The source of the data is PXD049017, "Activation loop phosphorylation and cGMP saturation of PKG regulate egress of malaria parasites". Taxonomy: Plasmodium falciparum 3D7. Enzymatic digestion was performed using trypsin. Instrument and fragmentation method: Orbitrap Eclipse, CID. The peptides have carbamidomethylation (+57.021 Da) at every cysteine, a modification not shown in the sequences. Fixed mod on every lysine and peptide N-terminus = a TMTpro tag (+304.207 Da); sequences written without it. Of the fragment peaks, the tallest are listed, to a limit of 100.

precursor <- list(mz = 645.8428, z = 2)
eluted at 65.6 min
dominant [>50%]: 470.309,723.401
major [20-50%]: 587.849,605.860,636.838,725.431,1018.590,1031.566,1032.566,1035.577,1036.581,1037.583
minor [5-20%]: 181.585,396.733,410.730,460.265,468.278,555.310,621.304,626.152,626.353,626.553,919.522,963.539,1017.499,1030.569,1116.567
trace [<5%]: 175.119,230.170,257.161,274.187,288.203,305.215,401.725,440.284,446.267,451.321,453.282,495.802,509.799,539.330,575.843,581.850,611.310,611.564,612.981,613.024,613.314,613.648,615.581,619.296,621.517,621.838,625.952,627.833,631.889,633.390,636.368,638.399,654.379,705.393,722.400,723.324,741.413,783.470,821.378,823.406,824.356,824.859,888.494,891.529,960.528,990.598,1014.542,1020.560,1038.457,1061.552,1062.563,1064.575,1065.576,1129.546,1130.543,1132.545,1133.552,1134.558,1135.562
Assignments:
175.12,y1
274.19,y2
470.31,y4
823.41,y7
468.28,b1
555.31,b2
654.38,b3
821.38,b4
1017.50,b6
1116.57,b7
257.16,y2-NH3
453.28,y4-NH3
539.33,y5-H3PO4
619.30,y5-H2O
638.40,y6-H3PO4
725.43,y7-H3PO4
636.37,b3-H2O
723.40,b4-H3PO4
919.52,b6-H3PO4
1018.59,b7-H3PO4
440.28,a1
636.84,precursor-H2O++
305.22,tag ion
Hits:
* YSVS[Phospho]PVVR, probability 0.99
Modified residues: phosphorylation on S4
Calculated monoisotopic mass: 1289.6705 Da
Bond coverage: 6 of 7
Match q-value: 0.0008
Organism: Plasmodium falciparum
Measured neutral mass: 1289.671 Da